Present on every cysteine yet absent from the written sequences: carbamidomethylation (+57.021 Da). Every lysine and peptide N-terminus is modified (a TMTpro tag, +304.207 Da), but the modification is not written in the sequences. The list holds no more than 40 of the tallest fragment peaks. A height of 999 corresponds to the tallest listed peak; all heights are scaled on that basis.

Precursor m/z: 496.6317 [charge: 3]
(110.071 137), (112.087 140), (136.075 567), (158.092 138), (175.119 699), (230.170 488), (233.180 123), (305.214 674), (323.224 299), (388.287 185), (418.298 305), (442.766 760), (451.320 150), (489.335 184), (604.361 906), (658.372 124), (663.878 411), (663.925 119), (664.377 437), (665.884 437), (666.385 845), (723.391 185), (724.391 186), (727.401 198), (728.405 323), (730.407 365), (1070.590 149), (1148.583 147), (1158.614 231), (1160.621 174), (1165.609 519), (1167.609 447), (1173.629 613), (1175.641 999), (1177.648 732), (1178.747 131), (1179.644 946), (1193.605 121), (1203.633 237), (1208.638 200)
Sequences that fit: {"LATQM(diox)RK": 0.30}
Observed mass: 1486.873 Da
Ion assignments:
- R-NH3 immonium, 112.087
- intact tag, 305.214
- b1, 418.298
- y1, 451.320
- b2, 489.335
- y6, 1070.590

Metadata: The biological material was derived from Homo sapiens. Digestion enzyme: trypsin. Acquired on Orbitrap Exploris 480 with HCD.